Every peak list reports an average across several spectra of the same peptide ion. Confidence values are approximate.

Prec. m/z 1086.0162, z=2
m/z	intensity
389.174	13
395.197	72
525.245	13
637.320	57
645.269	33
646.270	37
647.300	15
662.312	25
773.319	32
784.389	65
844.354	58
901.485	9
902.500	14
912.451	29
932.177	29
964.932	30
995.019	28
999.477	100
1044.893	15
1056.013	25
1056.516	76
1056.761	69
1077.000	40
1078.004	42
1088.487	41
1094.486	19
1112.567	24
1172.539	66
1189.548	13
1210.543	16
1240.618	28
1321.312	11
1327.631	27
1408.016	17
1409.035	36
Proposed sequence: LEEGTDQASQISQFLEGYR
Certainty: firm
PTMs: none | Elemental formula: C93H143N25O35 | Theoretical neutral mass: 2170.0178 Da | Matched intensity: 54% | Order not shown by the fragments: L1-E2, E3-D6, L15-E16, G17-R19
Interpreted peaks: 395.197 y3 +GYR; 637.320 y5 +LE; 784.389 y6 +F; 912.451 y7 +Q; 999.477 y8 +S; 1112.567 y9 +I; 1240.618 y10 +Q; 1327.631 y11 +S; 964.932 y17²⁺; 645.269 b6; 773.319 b7 +Q; 844.354 b8 +A; 1172.539 b11 +SQI; 1077.000 parent-H2O²⁺

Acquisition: Organism of origin: Zea mays. Method used for fragmentation: CID.